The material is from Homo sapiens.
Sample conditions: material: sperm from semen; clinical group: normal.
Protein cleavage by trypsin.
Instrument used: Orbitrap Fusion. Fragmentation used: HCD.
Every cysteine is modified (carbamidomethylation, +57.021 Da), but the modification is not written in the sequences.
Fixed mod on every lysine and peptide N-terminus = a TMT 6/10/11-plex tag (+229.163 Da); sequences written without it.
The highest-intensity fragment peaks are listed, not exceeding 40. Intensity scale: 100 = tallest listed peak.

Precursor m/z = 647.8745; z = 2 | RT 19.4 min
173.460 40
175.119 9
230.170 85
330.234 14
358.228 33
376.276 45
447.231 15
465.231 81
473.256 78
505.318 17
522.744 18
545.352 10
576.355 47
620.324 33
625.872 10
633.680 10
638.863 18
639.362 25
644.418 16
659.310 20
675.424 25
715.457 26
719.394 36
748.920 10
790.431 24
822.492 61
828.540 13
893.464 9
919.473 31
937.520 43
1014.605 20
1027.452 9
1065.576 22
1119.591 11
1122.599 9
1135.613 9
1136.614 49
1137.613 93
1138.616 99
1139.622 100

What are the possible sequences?
- QDFVAEK | very strong

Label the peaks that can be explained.
mz,ion
230.170,cleaved tag
473.256,b2
822.492,y5
576.355,y3
376.276,y1
937.520,y6
719.394,b4
358.228,b1
620.324,b3
919.473,b6
675.424,y4
639.362,precursor-NH3++
790.431,b5
638.863,precursor-H2O++
505.318,y2
330.234,a1

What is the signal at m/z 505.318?
Ion: y2. m/z: 505.318. Corresponds to the last 2 residues (EK), charge 1+.

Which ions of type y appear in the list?
y1, y2, y3, y4, y5 and y6.

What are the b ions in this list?
b1, b2, b3, b4, b5 and b6.